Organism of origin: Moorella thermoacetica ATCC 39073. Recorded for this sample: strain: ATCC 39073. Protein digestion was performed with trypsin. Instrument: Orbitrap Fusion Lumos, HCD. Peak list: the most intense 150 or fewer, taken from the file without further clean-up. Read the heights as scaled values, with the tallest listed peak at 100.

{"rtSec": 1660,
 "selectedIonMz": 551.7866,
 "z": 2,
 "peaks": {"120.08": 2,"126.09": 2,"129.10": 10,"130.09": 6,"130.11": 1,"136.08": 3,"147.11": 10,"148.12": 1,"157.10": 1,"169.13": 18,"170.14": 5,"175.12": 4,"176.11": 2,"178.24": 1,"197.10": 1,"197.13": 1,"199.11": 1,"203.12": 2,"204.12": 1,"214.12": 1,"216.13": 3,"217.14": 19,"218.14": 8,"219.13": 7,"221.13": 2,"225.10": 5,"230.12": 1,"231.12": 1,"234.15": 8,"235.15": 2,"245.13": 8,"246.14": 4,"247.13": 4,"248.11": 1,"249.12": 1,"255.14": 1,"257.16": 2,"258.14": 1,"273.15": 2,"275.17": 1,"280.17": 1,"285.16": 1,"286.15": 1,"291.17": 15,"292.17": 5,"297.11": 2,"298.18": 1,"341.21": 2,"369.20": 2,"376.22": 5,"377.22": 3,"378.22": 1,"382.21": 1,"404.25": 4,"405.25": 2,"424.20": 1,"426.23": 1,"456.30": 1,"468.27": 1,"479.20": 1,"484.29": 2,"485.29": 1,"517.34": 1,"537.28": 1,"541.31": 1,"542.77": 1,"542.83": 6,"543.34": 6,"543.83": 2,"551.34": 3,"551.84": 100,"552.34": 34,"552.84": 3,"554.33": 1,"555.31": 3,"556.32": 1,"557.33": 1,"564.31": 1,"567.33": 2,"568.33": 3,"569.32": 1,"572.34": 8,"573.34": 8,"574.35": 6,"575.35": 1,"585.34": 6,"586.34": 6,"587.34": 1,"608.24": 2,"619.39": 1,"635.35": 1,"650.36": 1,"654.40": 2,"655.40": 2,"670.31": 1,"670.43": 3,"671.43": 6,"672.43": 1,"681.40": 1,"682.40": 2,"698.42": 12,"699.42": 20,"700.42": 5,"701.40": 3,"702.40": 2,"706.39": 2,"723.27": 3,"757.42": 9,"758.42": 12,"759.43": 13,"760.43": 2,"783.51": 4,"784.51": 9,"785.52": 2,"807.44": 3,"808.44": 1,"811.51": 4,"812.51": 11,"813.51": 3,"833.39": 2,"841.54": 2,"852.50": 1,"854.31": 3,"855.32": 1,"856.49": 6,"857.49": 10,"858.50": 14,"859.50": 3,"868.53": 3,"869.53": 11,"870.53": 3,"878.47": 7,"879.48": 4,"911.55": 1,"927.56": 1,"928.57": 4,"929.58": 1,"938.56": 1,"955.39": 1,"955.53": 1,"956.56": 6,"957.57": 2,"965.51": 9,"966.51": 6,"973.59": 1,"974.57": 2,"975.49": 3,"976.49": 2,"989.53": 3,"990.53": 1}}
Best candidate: HSATAALFER
Match confidence: 90%
Modifications: none
Formula: C48H75N15O15
Residues the ladder does not order: L7-E9
Identified fragments:
175.12 → y1
564.31 → y4
635.35 → y5
706.39 → y6
807.44 → y7
878.47 → y8
965.51 → y9
225.10 → b2
286.15 → y2-H2O
197.10 → a2
120.08 → immonium F
808.44 → y7 M+1
879.48 → y8 M+1
966.51 → y9 M+1
Probably co-isolated: REVVTLIGSK (2+, m/z 551.34): y1 147.11, y2 234.15, y3 291.17, y4 404.25, b4 484.29, y5 517.34, b5 585.34, b6 698.42, b7 811.51, b8 868.53